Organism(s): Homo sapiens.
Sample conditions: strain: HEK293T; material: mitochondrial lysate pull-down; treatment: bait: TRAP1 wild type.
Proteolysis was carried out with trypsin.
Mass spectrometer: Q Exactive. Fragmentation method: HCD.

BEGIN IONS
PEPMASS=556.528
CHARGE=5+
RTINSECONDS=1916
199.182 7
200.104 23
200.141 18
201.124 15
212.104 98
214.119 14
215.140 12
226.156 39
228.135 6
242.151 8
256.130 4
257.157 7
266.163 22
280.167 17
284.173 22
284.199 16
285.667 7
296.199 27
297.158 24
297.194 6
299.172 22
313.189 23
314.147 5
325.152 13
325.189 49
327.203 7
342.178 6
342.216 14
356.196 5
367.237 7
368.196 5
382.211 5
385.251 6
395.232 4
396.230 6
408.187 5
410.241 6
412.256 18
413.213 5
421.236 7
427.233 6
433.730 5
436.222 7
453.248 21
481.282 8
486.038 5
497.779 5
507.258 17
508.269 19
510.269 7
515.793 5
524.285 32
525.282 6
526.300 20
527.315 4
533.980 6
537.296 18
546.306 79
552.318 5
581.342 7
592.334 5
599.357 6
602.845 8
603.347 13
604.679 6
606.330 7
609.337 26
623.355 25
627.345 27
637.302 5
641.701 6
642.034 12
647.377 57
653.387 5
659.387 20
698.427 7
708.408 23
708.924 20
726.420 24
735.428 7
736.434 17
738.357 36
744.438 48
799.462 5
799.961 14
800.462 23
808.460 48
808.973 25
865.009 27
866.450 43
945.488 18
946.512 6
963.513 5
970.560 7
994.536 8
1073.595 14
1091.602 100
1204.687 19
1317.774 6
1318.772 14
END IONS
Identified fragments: 200.104 [int. AQ], 200.141 [int. NI-CO], 201.124 [b2], 212.104 [int. PN], 214.119 [int. GGV], 215.140 [int. TI], 226.156 [int. PK], 228.135 [int. NI], 242.151 [int. IQ], 266.163 [y2-H2O], 284.173 [y2], 284.199 [int. AVL], 296.199 [b3-H2O], 299.172 [int. QAV], 313.189 [int. IAQ], 314.147 [int. AQGG], 325.189 [int. LPN], 327.203 [int. GGVL], 342.178 [int. QGGV], 356.196 [int. NIQ], 367.237 [b4-H2O], 385.251 [b4], 412.256 [int. IQAV], 421.236 [y3], 427.233 [int. NIQA], 433.730 [y7++], 453.248 [int. PNIQ], 497.779 [y8++], 508.269 [y4], 524.285 [int. PNIQA], 537.296 [y9-H2O++], 546.306 [y9++], 552.318 [b6-H2O], 599.357 [a7], 602.845 [y10++], 609.337 [b7-H2O], 623.355 [int. PNIQAV], 627.345 [b7], 637.302 [y5], 647.377 [y17+++], 659.387 [y11++], 698.427 [a8], 708.408 [b8-H2O], 708.924 [y12++], 726.420 [b8], 735.428 [y13-H2O++], 738.357 [y6], 744.438 [y13++], 799.462 [y14-H2O++], 799.961 [y14-NH3++], 800.462 [y14-NH3++ 13C], 808.460 [y14++], 865.009 [y15++], 866.450 [y7], 970.560 [y17++], 994.536 [y8], 1073.595 [y9-H2O], 1091.602 [y9], 1204.687 [y10], 1317.774 [y11]
ID: VTIAQGGVLPNIQAVLLPKKTESHHK (99%)
Chemical formula: C125H212N36O35
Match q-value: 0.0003
Observed mass: 2777.604 Da
Residues whose order the peaks leave open: V1-T2, I3-A4, Q5-G7, P10-N11, H25-K26